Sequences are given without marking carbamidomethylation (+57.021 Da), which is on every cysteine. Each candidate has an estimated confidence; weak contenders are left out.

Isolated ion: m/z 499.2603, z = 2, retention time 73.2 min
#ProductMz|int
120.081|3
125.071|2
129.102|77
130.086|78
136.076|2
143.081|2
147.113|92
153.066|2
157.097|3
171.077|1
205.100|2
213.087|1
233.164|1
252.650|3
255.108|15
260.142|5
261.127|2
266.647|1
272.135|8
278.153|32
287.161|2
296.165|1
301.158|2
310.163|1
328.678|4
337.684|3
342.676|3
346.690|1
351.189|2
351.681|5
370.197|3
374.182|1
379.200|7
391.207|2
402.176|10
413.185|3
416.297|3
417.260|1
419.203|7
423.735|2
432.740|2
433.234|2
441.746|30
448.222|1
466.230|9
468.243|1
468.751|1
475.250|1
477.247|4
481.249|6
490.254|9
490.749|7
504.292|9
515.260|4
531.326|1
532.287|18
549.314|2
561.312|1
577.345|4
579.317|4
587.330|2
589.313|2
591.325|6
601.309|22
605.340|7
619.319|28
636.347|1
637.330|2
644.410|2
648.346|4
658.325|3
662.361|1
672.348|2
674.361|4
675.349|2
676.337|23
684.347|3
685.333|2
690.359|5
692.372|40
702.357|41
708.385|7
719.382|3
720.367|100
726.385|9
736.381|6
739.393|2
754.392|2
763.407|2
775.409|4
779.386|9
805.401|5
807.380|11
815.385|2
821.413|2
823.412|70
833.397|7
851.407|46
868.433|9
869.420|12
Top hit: DRFLSTMK [very high, 99%]
Modified residues: none
Formula: C43H72N12O13S
Theoretical neutral mass: 996.5063 Da
Share of listed intensity explained: 80%
Cleavages seen: 7 of 7
Neutral mass: 996.506 Da
Peptide ends: one end was not made by the enzyme
Stretches of unproven order: none
Peak annotations: {"b6": 720.37, "y1": 147.11, "y1-NH3": 130.09, "y1-H2O": 129.10, "a7": 823.41, "b7": 851.41, "b6-H2O": 702.36, "a6": 692.37, "y2": 278.15, "y7(2+)": 441.75, "b5": 619.32, "b5-H2O": 601.31, "b4": 532.29, "b2-NH3": 255.11, "b3-NH3": 402.18, "parent-H2O(2+)": 490.25, "y4": 466.23, "y6": 726.39, "a4": 504.29, "b2": 272.14, "b3": 419.20, "parent-NH3(2+)": 490.75, "b7-H2O": 833.40, "y3": 379.20, "a5": 591.33, "b6-H2O(2+)": 351.68, "y2-H2O": 260.14, "y5": 579.32, "b4-NH3": 515.26, "F immonium": 120.08, "y2-NH3": 261.13, "y7-NH3(2+)": 433.23, "y7-H2O(2+)": 432.74, "b5-H2O(2+)": 301.16, "a3": 391.21, "y5-H2O": 561.31, "b5(2+)": 310.16, "int(RFL)": 417.26, "y4-H2O": 448.22, "b4(2+)": 266.65}

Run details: Protein digestion was performed with trypsin. Tandem mass spectra were obtained on Orbitrap Exploris 480 by means of HCD fragmentation.